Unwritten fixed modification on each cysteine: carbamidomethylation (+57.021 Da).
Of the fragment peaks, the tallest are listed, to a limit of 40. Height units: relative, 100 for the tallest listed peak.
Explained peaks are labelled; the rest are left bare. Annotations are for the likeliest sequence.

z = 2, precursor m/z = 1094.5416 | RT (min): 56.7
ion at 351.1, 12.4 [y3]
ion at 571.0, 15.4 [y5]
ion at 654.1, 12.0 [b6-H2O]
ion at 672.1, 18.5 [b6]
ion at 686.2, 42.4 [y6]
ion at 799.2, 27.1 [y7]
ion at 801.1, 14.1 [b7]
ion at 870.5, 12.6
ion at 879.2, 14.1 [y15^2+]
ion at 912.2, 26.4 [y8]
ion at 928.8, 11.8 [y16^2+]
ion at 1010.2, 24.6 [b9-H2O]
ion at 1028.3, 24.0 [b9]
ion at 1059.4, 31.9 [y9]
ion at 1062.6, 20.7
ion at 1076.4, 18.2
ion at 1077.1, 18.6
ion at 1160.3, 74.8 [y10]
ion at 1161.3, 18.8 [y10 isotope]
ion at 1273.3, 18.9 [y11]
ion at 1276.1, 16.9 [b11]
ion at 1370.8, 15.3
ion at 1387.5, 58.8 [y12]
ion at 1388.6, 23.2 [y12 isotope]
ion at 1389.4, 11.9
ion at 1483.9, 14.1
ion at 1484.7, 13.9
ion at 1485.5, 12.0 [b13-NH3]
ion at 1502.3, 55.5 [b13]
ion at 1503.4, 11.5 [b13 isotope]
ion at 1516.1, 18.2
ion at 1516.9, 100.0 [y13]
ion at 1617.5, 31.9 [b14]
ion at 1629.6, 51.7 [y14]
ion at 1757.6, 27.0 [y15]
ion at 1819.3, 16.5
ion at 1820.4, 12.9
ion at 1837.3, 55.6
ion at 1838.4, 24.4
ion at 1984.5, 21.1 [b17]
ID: ESDVQIENLTM[+15.9949]LLDGYFGK, probability 99%
Monoisotopic mass: 2187.0406 Da | Explained intensity: 76% | Bonds covered: 14 of 18 | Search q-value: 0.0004 | Protein: Formate acetyltransferase (C8U37_10680, A0A2T5IM95) | Taxon: Trichococcus patagoniensis | Residues whose order the peaks leave open: E1-D3, G15-Y16, G18-K19

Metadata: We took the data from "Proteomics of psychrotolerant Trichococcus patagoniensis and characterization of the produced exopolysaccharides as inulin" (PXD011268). Organism: Trichococcus patagoniensis. Recorded for this sample: strain: DSM 18806T; material: cells; treatment: growth at 0 °C; extract: French press lysate, in-gel tryptic digest; fraction: gel slice b. The proteins were cleaved with trypsin. Tandem mass spectra were obtained on LTQ Orbitrap by means of CID fragmentation. Fragments were measured at unit resolution, so match them within 0.5 m/z.